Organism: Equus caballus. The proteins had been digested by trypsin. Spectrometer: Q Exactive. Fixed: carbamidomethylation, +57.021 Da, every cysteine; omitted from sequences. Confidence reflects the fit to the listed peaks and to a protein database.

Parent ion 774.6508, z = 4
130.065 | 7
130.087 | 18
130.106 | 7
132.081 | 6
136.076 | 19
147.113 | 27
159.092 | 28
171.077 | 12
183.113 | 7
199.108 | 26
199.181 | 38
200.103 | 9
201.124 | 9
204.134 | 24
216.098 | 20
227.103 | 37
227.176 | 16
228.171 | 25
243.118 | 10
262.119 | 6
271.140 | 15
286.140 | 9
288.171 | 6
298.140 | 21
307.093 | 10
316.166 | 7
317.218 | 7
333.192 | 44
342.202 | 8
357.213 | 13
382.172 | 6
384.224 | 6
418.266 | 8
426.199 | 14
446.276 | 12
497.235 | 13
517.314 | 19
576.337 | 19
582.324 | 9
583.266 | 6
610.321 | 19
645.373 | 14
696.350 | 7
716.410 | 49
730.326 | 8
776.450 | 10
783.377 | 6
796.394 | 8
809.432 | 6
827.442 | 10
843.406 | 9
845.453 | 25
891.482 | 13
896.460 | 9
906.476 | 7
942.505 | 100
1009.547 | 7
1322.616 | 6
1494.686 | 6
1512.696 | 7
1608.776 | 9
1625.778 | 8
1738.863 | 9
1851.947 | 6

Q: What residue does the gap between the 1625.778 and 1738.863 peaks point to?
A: gap=113.085; residue=leucine or isoleucine (L/I); residue mass=113.084

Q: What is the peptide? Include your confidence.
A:
  VKEEEDLSLCAHTLILSTNPEAQALWK, 99%

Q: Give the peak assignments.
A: y8 at 942.505, y6 at 716.410, y2 at 333.192, internal LI-CO at 199.181, internal PE at 227.103, W immonium at 159.092, y1 at 147.113, internal PE-CO at 199.108, b2 at 228.171, y7 at 845.453, internal PEA at 298.140, internal TN at 216.098, internal PEAQAL at 610.321, y4 at 517.314, y1-NH3 at 130.087, internal LI at 227.176, internal AQA at 271.140, internal PEAQ at 426.199, y5 at 645.373, b3 at 357.213, internal PEAQA at 497.235, y3 at 446.276, y7-H2O at 827.442, internal AQ at 200.103, b15 at 1738.863, b7 at 843.406, internal LS at 201.124, b14 at 1625.778, b6 at 730.326, y2-NH3 at 316.166, b13 at 1512.696, internal LS-H2O at 183.113, b16 at 1851.947, internal AQAL at 384.224, b13-H2O at 1494.686

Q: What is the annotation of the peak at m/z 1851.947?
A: The ion b16 gives the peak at m/z 1851.947; it corresponds to the first 16 residues (VKEEEDLSLCAHTLIL), charge 1+.

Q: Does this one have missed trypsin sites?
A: 1, C-terminal to K2.

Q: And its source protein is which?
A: Galectin-3-binding protein (LGALS3BP, A0A3Q2I8H8), residues 161 to 187.

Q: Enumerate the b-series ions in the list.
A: b2, b3, b6, b7, b13, b14, b15 and b16.